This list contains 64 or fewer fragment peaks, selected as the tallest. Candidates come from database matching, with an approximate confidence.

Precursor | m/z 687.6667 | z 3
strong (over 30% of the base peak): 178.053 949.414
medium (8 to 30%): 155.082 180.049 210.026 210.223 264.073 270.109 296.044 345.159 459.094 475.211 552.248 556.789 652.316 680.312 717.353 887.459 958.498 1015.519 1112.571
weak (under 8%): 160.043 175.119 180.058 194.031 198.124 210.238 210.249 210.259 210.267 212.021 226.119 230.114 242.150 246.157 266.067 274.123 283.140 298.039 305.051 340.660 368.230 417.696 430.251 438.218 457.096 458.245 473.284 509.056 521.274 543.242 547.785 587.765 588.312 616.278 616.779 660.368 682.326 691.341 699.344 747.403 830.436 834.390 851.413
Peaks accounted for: 175.119: y1 +R, 246.157: y2 +A, 473.284: y4 +NL, 588.312: y5 +D, 717.353: y6 +E, 830.436: y7 +L, 887.459: y8 +G, 958.498: y9 +A, 1015.519: y10 +G, 1112.571: y11 +P, 556.789: y11 2+, 691.341: y14 2+ +PGD, 552.248: b4, 680.312: b6 +GA, 340.660: b6 2+, 834.390: b8 +PG, 417.696: b8 2+, 949.414: b9 +D, 475.211: b9 2+, 587.765: b12 2+ +PGA, 616.278: b13 2+ +G, 699.344: y6-H2O, 547.785: y11-H2O 2+, 543.242: b11-H2O 2+, 652.316: a6, 155.082: int(PG), 226.119: int(GAP), 242.150: int(AGL), 270.109: int(PGD), 283.140: int(GAPG), 616.779: b13 2+ 13C
Ranked matches: {"HREEGAPGDPGAGLEDNLAR": 0.99}
PTMs: none
Error: +5.4 ppm
Matched intensity: 53%
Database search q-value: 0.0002
Neutral mass: 2059.978 Da
Order taken from the database: H1-E4, G5-A6, P7-G8, N17-L18

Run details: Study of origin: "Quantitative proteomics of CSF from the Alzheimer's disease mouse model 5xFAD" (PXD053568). The sample was prepared from Mus musculus. Sample conditions: material: cerebrospinal fluid. The proteins were cleaved with trypsin. Data were collected with HCD fragmentation on Q Exactive HF.